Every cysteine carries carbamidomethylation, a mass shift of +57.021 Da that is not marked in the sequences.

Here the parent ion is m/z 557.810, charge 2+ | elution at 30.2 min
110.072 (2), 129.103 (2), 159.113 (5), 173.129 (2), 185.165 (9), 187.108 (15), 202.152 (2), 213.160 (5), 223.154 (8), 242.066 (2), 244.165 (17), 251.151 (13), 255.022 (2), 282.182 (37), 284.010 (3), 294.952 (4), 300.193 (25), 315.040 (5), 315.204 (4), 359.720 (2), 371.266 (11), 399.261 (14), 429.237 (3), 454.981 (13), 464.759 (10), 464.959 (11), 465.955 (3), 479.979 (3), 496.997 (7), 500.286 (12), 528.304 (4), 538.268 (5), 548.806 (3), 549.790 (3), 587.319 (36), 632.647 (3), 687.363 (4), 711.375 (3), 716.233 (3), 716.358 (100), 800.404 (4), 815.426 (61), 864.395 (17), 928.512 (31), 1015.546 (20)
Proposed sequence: VSLVESGQAPK - firm, 99%
Mods: none
Theoretical neutral mass: 1113.6030 Da
Backbone bonds with an ion: 8 of 10
Neutral mass: 1113.605 Da
Ion assignments:
244.165,y2
315.204,y3
500.286,y5
587.319,y6
716.358,y7
815.426,y8
928.512,y9
464.759,y9++
1015.546,y10
187.108,b2
300.193,b3
399.261,b4
528.304,b5
129.103,y1-H2O
282.182,b3-H2O
159.113,a2
371.266,a4
548.806,precursor-H2O++
185.165,int LV-CO
213.160,int LV
429.237,int SLVE

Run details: The sample under study is from Homo sapiens. Which fragmentation method? HCD.